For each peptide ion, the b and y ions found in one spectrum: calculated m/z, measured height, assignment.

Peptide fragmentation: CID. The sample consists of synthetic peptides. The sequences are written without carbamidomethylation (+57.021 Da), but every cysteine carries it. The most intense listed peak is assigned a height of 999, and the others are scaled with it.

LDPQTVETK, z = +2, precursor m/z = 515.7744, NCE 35
229.118 : 60 "b2"
248.160 : 20 "y2"
401.719 : 999 "y7^2"
459.232 : 10 "y8^2"
555.277 : 20 "b5"
577.319 : 10 "y5"
802.430 : 190 "y7"

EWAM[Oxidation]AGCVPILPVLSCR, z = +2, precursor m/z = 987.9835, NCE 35
422.182 : 40 "y3"
535.266 : 50 "y4"
605.239 : 20 "b5"
662.260 : 20 "b6"
731.387 : 549 "y6"
794.904 : 30 "y14^2"
822.291 : 50 "b7"
830.423 : 90 "y15^2"
844.471 : 220 "y7"
921.359 : 370 "b8"
923.462 : 10 "y16^2"
1054.608 : 999 "y9"
1131.496 : 80 "b10"
1153.676 : 150 "y10"
1244.580 : 200 "b11"
1313.707 : 40 "y11"
1370.728 : 90 "y12"
1440.701 : 30 "b13"
1441.765 : 60 "y13"
1553.786 : 30 "b14"

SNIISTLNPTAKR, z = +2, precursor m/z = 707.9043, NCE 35
202.082 : 60 "b2"
303.214 : 20 "y2"
315.166 : 270 "b3"
374.251 : 40 "y3"
400.243 : 40 "y7^2"
428.250 : 90 "b4"
450.767 : 30 "y8^2"
475.299 : 40 "y4"
494.283 : 150 "y9^2"
515.282 : 30 "b5"
550.825 : 340 "y10^2"
572.352 : 500 "y5"
607.367 : 220 "y11^2"
616.330 : 40 "b6"
620.848 : 20 "b12^2"
664.388 : 50 "y12^2"
686.394 : 529 "y6"
729.414 : 30 "b7"
799.478 : 270 "y7"
843.457 : 40 "b8"
900.526 : 320 "y8"
987.558 : 999 "y9"
1100.642 : 330 "y10"
1112.595 : 20 "b11"
1213.726 : 30 "y11"
1240.690 : 20 "b12"

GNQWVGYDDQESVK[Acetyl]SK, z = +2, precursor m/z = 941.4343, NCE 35
300.130 : 20 "b3"
404.250 : 120 "y3"
486.210 : 80 "b4"
503.319 : 30 "y4"
585.278 : 190 "b5"
590.351 : 80 "y5"
642.299 : 30 "b6"
719.393 : 40 "y6"
791.873 : 90 "y13^2"
805.363 : 80 "b7"
847.452 : 100 "y7"
855.902 : 80 "y14^2"
868.382 : 30 "b15^2"
920.390 : 30 "b8"
962.479 : 90 "y8"
1035.417 : 20 "b9"
1077.506 : 290 "y9"
1163.475 : 20 "b10"
1240.569 : 140 "y10"
1292.518 : 40 "b11"
1297.591 : 999 "y11"
1379.550 : 20 "b12"
1396.659 : 280 "y12"
1478.618 : 80 "b13"
1582.738 : 80 "y13"
1648.724 : 60 "b14"
1735.756 : 20 "b15"

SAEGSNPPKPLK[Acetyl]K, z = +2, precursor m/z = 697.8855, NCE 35
288.119 : 20 "b3"
317.218 : 60 "y2"
345.140 : 20 "b4"
425.281 : 50 "y7^2"
430.302 : 20 "y3"
432.173 : 20 "b5"
482.303 : 30 "y8^2"
483.238 : 20 "b10^2"
525.819 : 50 "y9^2"
527.355 : 400 "y4"
546.215 : 80 "b6"
554.330 : 250 "y10^2"
618.851 : 180 "y11^2"
624.833 : 60 "b12^2"
643.268 : 30 "b7"
654.370 : 30 "y12^2"
655.450 : 30 "y5"
740.321 : 10 "b8"
752.503 : 130 "y6"
849.556 : 999 "y7"
868.416 : 50 "b9"
963.599 : 120 "y8"
1050.631 : 30 "y9"
1078.553 : 50 "b11"
1107.652 : 40 "y10"
1236.695 : 10 "y11"
1248.658 : 80 "b12"

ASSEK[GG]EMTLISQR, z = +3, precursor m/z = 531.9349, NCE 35
175.119 : 30 "y1"
252.150 : 50 "y4^2"
303.178 : 140 "y2"
308.692 : 70 "y5^2"
359.216 : 70 "y6^2"
373.669 : 10 "b6^2"
375.151 : 60 "b4"
390.210 : 719 "y3"
424.737 : 80 "y7^2"
439.190 : 60 "b7^2"
489.258 : 10 "y8^2"
489.713 : 220 "b8^2"
503.294 : 999 "y4"
546.255 : 480 "b9^2"
602.798 : 340 "b10^2"
610.327 : 50 "y9^2"
616.378 : 220 "y5"
617.289 : 140 "b5"
646.314 : 310 "b11^2"
710.343 : 70 "b12^2"
717.425 : 120 "y6"
718.364 : 280 "y11^2"
746.332 : 60 "b6"
761.880 : 30 "y12^2"
848.466 : 10 "y7"
877.372 : 60 "b7"
978.420 : 60 "b8"
1091.504 : 50 "b9"

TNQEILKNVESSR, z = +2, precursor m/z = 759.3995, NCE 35
262.151 : 50 "y2"
344.156 : 20 "b3"
349.183 : 380 "y3"
466.762 : 20 "y8^2"
471.256 : 70 "b8^2"
473.199 : 50 "b4"
478.226 : 400 "y4"
523.304 : 70 "y9^2"
577.294 : 220 "y5"
585.312 : 160 "b10^2"
586.283 : 50 "b5"
587.825 : 30 "y10^2"
651.854 : 20 "y11^2"
672.344 : 20 "b12^2"
691.337 : 999 "y6"
699.367 : 40 "b6"
708.876 : 30 "y12^2"
819.432 : 20 "y7"
827.462 : 370 "b7"
932.516 : 20 "y8"
941.505 : 70 "b8"
1040.573 : 200 "b9"
1045.600 : 20 "y9"
1169.616 : 230 "b10"
1256.648 : 50 "b11"
1343.680 : 60 "b12"

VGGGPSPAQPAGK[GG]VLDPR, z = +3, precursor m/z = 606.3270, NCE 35
175.119 : 10 "y1"
271.140 : 20 "b4"
272.172 : 629 "y2"
387.199 : 10 "y3"
455.225 : 30 "b6"
500.283 : 30 "y4"
533.804 : 60 "y9^2"
597.833 : 20 "y10^2"
599.351 : 10 "y5"
623.315 : 30 "b8"
659.349 : 40 "b14^2"
681.878 : 50 "y12^2"
715.891 : 20 "b15^2"
725.394 : 20 "y13^2"
751.373 : 120 "b9"
773.405 : 819 "b16^2"
773.920 : 999 "y14^2"
802.431 : 20 "y15^2"
830.942 : 20 "y16^2"
859.453 : 30 "y17^2"
919.463 : 20 "b11"